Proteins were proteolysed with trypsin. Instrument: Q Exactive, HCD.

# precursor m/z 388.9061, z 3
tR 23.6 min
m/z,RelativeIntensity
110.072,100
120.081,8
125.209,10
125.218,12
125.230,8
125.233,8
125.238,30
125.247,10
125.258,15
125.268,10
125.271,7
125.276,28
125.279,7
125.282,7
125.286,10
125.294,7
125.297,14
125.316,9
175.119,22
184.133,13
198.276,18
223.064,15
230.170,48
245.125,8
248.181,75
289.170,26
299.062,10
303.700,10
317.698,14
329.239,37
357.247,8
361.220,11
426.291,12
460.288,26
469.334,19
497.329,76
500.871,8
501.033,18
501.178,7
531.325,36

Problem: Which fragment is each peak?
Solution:
110.072 → H immonium
175.119 → y1
230.170 → intact tag
245.125 → y2-NH3
317.698 → b4^2
329.239 → b1
361.220 → y3
426.291 → b2
460.288 → y4
469.334 → a3
497.329 → b3
531.325 → y5

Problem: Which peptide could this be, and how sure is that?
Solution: {"[+229.1629]-VPAHAVVSR": "very strong, 99%"}

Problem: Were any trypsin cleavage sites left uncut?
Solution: No.

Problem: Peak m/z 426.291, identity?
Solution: m/z 426.291 is b2: the first 2 residues (VP), charge 1+.

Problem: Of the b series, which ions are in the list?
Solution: b1, b2, b3 and b4.